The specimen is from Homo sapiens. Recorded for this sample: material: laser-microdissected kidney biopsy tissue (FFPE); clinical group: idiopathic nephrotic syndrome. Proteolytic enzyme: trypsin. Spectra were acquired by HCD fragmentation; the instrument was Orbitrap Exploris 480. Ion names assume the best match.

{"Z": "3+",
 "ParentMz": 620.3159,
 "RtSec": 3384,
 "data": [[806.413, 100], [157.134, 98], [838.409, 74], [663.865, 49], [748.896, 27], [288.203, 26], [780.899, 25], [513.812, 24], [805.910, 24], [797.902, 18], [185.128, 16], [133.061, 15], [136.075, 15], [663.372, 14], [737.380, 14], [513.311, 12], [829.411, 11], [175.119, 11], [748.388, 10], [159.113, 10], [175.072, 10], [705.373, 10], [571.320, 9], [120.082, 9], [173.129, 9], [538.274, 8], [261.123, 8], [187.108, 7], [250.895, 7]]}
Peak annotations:
ion	m/z
a2	157.13
y11++	663.87
y13-CH4SO++	748.90
y2	288.20
y13++	780.90
b2	185.13
y12++	737.38
y8++	513.31
y14-NH3++	829.41
y1	175.12
y12-CH4SO++	705.37
Assignment: ALNSM[Oxidation]GQ[Deamidated]DLERPLELR, probability 65%
Precursor neutral mass: 1857.926 Da